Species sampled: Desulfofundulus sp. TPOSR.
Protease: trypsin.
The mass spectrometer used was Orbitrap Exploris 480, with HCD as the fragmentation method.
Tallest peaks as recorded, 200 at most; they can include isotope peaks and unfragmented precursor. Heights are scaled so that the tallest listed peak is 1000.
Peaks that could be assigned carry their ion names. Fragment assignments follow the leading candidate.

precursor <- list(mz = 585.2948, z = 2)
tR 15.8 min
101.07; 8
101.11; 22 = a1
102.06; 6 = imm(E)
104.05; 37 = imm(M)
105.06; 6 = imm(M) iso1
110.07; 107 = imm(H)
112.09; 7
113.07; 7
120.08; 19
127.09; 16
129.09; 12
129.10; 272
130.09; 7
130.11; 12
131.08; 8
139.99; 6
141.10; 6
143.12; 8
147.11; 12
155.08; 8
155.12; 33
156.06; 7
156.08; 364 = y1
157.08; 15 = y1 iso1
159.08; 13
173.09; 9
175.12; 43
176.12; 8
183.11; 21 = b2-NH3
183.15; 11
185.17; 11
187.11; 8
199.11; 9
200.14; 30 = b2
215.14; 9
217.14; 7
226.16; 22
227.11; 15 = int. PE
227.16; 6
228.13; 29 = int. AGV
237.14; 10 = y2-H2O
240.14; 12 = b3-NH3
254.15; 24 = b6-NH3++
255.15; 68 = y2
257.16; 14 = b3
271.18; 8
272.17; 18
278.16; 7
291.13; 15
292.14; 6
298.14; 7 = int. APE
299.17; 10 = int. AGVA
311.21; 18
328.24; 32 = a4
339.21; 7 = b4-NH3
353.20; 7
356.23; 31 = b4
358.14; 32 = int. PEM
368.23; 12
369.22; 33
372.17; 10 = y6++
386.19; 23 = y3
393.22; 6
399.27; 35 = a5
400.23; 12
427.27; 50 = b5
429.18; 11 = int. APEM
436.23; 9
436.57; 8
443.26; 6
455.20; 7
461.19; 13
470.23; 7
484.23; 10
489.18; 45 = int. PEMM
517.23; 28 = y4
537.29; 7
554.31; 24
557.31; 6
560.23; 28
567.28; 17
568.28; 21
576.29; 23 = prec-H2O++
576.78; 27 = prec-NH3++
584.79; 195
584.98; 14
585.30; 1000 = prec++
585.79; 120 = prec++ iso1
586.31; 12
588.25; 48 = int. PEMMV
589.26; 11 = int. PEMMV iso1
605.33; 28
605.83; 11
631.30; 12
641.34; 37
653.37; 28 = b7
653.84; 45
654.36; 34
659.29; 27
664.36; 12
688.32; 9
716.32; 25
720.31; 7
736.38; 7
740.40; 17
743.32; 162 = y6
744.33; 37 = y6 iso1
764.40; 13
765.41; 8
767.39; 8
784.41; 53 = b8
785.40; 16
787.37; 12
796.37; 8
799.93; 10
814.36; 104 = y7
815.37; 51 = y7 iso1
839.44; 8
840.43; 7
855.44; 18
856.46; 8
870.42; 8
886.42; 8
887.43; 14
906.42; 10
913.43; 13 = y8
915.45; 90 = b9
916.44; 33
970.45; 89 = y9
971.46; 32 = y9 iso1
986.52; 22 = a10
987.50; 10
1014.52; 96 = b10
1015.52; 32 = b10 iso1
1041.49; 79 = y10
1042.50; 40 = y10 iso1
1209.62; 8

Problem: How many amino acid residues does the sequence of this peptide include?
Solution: Number of residues: 11.

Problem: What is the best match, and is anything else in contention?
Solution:
1. KAGVAPEMMVH (90%)

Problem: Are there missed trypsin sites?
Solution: The peptide has 1, after K1.